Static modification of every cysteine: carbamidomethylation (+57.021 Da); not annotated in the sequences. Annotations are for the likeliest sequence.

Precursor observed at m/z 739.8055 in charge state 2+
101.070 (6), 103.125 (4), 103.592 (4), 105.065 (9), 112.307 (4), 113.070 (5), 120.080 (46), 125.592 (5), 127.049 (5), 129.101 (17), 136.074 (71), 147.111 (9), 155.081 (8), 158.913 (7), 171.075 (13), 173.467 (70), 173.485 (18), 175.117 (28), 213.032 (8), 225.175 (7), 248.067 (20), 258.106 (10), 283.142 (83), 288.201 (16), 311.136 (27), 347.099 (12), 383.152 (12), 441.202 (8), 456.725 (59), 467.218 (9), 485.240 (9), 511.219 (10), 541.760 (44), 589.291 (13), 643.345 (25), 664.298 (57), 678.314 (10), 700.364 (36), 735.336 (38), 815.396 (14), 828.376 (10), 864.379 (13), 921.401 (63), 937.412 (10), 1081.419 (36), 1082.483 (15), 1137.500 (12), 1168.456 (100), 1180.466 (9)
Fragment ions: 175.117 -> y1, 664.298 -> y5, 735.336 -> y6, 864.379 -> y7, 921.401 -> y8, 1081.419 -> y9, 1168.456 -> y10, 311.136 -> b2, 283.142 -> a2, 248.067 -> int(SC), 258.106 -> int(GEA), 347.099 -> int(CGE), 120.080 -> immonium F, 136.074 -> immonium Y
Ranking:
1. FYSCGEAPNYDR: firm
Modifications: only the fixed ones
Molecular formula: C64H87N17O22S
Calculated monoisotopic mass: 1477.5932 Da
Error: +2.2 ppm
Intensity explained: 54%
Cleavages seen: 7 of 11
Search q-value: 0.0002
Precursor neutral mass: 1477.596 Da
Order taken from the database: F1-Y2, P8-D11

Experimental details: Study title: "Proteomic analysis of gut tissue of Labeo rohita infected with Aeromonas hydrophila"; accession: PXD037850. The sample was prepared from Labeo rohita. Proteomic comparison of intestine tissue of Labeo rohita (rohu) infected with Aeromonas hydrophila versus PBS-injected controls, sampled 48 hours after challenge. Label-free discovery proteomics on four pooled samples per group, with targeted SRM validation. Sample details: material: intestine tissue; treatment: vehicle (PBS injection); time: 48 hours post infection. Proteins were proteolysed with trypsin. For these measurements the instrument was Orbitrap Fusion and fragmentation was done by HCD.